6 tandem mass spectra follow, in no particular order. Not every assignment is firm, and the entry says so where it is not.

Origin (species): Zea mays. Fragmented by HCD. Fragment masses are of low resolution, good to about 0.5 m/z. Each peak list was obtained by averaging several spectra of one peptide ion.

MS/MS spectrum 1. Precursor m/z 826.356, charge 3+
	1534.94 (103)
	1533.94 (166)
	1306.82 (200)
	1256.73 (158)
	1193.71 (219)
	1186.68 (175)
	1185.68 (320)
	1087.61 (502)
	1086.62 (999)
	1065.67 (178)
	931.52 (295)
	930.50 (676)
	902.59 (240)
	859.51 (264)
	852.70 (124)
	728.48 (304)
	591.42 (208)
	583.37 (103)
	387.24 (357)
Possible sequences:
  EDVAWEEC(cam)SDAVGVAMHADVMR (0.90)
Formula: C102H157N29O37S3
Bond coverage: 7 of 21
Peak labels: {"y10": 1086.62, "y8": 930.50, "y10 iso1": 1087.61, "y3-H2O or a4": 387.24, "y11": 1185.68, "y6": 728.48, "y8 iso1": 931.52, "y7": 859.51, "y5": 591.42, "y11 iso1": 1186.68, "y12": 1256.73, "b5-H2O or y16+++": 583.37}

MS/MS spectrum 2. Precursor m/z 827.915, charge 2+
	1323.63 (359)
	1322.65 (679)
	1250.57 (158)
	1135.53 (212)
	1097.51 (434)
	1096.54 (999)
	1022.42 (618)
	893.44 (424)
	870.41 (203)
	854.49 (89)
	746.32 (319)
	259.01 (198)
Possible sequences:
  AGGFPEPELVHYNPK (0.60)
Peak labels: {"y9": 1096.54, "y11": 1322.65, "y9 iso1": 1097.51, "y11 iso1": 1323.63, "y7": 870.41}

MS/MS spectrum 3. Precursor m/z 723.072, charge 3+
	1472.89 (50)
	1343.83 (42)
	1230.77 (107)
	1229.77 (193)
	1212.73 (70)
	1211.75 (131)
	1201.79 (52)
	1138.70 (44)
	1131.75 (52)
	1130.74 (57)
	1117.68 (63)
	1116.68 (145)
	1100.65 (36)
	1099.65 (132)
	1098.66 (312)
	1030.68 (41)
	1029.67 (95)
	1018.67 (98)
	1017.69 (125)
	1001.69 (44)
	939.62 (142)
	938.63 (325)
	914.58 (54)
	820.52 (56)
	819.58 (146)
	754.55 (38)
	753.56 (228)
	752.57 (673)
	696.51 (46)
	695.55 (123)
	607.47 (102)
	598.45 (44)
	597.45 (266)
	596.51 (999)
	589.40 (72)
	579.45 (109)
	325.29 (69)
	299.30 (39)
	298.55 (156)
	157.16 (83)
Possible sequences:
  ALLATHPDPISIWGVPLNPR (0.90)
Formula: C101H159N27O26
Bond coverage: 8 of 19
Peak labels: {"y5": 596.51, "y7": 752.57, "y8": 938.63, "b11-H2O": 1098.66, "y5 iso1": 597.45, "y7 iso1": 753.56, "b12": 1229.77, "b8": 819.58, "b11": 1116.68, "y8 iso1": 939.62, "b11-H2O iso1": 1099.65, "b12-H2O": 1211.75, "y6": 695.55, "y5-NH3 or a6": 579.45, "b12 iso1": 1230.77, "b6": 607.47, "b10": 1029.67, "a2 or y1-H2O": 157.16, "b6-H2O": 589.40, "b12-H2O iso1": 1212.73, "b11 iso1": 1117.68, "b8 iso1": 820.52, "a12": 1201.79, "b14": 1472.89, "y6 iso1": 696.51, "y10": 1138.70, "a10": 1001.69, "b10 iso1": 1030.68}

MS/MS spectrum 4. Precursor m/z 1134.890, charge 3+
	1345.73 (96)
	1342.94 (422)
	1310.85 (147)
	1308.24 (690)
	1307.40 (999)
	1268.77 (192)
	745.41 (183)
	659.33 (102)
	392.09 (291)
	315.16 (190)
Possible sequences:
  DIMEMVAPAGPMYQAGTLSGNPLAM(ox)TAGIHTLK (0.50)
  DIMEMVAPAGPM(ox)YQAGTLSGNPLAMTAGIHTLK (0.10)
The doubt is over which residue is modified.
Peak labels (best match): {"y26++": 1307.40, "y27++": 1342.94, "y12": 1268.77}

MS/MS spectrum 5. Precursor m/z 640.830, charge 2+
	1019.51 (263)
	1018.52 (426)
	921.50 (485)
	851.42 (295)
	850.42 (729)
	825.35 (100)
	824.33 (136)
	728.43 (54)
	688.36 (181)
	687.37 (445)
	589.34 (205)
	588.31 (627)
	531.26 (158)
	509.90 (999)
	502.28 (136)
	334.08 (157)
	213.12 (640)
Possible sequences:
  DFPAYVVLGDGK (0.90)
Formula: C60H89N13O18
Bond coverage: 5 of 11
Peak labels: {"y10++": 509.90, "y8": 850.42, "y6": 588.31, "y9": 921.50, "y7": 687.37, "y10": 1018.52, "y8 iso1": 851.42, "y10 iso1": 1019.51, "y6 iso1": 589.34, "y7 iso1": 688.36}

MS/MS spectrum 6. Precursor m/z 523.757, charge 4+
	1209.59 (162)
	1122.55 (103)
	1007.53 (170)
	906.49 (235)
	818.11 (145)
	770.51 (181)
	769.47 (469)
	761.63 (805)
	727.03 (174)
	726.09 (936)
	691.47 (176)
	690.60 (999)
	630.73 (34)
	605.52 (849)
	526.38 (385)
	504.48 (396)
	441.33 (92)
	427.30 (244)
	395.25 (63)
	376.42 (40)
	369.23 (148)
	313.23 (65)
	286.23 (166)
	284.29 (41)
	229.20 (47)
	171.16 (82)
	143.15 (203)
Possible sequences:
  ALGDTLAAGLSDTHQDVHDR (0.99)
Formula: C86H138N28O33
Bond coverage: 11 of 19
Peak labels: {"y12++": 690.60, "y13++": 726.09, "y10++": 605.52, "y14++": 761.63, "y6": 769.47, "y8++": 504.48, "y4": 526.38, "y3": 427.30, "y7": 906.49, "y8": 1007.53, "b6++": 286.23, "y10": 1209.59, "y15++": 818.11, "y9": 1122.55, "y6-H2O++": 376.42, "y18-H2O+++": 630.73}